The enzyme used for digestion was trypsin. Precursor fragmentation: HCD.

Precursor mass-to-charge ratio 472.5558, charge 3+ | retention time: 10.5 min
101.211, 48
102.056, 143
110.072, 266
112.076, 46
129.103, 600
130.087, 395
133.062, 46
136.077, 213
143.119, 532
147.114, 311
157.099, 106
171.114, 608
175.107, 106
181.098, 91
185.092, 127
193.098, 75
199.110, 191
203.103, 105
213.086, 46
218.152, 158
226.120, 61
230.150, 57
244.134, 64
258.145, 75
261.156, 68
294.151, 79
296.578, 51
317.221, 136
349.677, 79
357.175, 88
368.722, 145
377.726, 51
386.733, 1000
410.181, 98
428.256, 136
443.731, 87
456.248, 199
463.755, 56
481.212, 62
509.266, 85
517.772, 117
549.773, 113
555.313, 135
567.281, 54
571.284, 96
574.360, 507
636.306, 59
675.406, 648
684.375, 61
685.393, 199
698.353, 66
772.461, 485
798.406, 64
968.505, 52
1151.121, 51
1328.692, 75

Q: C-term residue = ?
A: The residue is lysine (K).

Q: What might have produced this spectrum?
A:
- TTDPDHIENVM(+15.99)K | confident

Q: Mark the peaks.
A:
129.103,y1-H2O
130.087,y1-NH3
147.114,y1
110.072,Imm-H
685.393,y6-CH4SO
102.056,Imm-E
185.092,b2-H2O
517.772,y9-CH4SO++
549.773,y9++
175.107,a2
203.103,b2
443.731,y7++
294.151,y2
636.306,y5
230.150,y2-CH4SO
Likely also present: VAPTTGVVAK, 2+, precursor 471.79. Ions: b2 171.114, y2 218.152, y3 317.221, y6 574.360, y7 675.406, y8 772.461